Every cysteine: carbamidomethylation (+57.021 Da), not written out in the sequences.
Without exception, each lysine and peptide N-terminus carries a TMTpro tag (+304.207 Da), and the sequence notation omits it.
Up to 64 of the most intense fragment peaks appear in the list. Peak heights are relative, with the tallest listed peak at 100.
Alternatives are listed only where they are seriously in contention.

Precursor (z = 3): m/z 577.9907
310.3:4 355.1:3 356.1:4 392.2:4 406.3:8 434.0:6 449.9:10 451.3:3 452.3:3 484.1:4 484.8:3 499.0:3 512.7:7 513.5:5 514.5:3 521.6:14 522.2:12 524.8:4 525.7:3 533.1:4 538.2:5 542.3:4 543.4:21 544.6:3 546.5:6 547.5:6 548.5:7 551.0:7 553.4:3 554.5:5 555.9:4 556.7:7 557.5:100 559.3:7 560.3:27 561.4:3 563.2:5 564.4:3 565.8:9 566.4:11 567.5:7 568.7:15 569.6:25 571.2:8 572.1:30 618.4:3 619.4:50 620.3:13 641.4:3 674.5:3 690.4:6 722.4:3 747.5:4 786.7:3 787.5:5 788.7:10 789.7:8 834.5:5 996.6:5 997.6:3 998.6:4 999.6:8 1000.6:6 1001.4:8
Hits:
1. TPGGGHSSGAPAK (0.99)
Modified residues: only the fixed ones
Precursor mass error: -3.3 ppm
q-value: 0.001
Protein match: Trinucleotide repeat-containing gene 18 protein (TNRC18, O15417)
Protein positions: 185-197
Measured neutral mass: 1730.950 Da
Assigned peaks: b1 or b6++ (406.3) | b7++ (449.9) | y1 (451.3) | b9++ (521.6) | b10++ (557.5) | b3 (560.3) | b3 isotope (561.4) | precursor-H2O+++ (572.1) | y3 (619.4) | y3 isotope (620.3) | b5 (674.5) | y4 (690.4) | y5 (747.5) | y6 (834.5)

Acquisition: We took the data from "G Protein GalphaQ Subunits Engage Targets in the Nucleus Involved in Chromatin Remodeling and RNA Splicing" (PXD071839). Taxonomy: Homo sapiens. The digestion used trypsin. The instrument was Orbitrap Fusion, and the fragmentation method was CID. MS2 resolution: low (0.5 m/z tolerance).